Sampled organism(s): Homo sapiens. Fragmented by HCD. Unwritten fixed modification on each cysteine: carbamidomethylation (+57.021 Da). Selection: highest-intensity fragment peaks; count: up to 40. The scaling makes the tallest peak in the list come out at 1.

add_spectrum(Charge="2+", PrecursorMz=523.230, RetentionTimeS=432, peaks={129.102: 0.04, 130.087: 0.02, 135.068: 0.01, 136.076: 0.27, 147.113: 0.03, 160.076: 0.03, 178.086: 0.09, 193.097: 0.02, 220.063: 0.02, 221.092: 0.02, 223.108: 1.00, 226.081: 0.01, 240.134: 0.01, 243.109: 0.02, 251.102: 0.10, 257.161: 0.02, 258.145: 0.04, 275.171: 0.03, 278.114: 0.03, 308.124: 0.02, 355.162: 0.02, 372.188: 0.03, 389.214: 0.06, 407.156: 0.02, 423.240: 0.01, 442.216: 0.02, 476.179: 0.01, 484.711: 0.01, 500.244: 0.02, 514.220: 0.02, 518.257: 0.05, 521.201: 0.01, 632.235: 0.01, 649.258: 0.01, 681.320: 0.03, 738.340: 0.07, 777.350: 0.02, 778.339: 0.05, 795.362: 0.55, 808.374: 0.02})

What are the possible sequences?
SYGGYENQK - 99%

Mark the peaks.
147.113,y1
275.171,y2
389.214,y3
518.257,y4
681.320,y5
738.340,y6
795.362,y7
251.102,b2
308.124,b3
129.102,y1-H2O
130.087,y1-NH3
257.161,y2-H2O
258.145,y2-NH3
372.188,y3-NH3
500.244,y4-H2O
777.350,y7-H2O
778.339,y7-NH3
223.108,a2
193.097,int(YG-CO)
221.092,int(YG)
243.109,int(NQ)
278.114,int(YGG)
407.156,int(YEN)
136.076,Imm-Y

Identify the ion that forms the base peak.
The signal at m/z 223.108 corresponds to a2, namely the first 2 residues (SY), charge 1+, minus CO.

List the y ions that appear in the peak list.
y1, y2, y3, y4, y5, y6 and y7.

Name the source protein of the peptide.
TATA-binding protein-associated factor 2N (TAF15, Q92804), residues 66 to 74.